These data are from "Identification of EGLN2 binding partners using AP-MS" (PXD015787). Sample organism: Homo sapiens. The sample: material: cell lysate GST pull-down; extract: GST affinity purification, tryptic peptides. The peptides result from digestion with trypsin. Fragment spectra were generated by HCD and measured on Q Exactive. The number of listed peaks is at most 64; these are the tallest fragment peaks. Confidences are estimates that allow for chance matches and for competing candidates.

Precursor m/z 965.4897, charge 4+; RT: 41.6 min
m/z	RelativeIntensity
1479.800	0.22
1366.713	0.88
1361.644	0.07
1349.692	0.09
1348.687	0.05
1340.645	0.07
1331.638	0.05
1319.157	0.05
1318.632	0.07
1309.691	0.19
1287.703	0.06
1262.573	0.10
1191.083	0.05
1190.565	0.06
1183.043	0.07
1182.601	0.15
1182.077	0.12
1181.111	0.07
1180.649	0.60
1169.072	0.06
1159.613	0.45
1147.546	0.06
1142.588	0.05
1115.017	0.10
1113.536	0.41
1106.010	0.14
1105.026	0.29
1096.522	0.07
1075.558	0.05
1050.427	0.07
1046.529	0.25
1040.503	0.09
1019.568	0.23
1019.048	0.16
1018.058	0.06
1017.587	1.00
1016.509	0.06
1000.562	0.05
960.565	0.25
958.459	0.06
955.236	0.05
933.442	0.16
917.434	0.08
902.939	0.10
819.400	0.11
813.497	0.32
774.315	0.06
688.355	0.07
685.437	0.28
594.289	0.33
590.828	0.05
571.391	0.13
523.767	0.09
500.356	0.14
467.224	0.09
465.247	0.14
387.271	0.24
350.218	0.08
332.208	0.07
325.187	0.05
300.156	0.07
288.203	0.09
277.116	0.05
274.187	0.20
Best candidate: unknown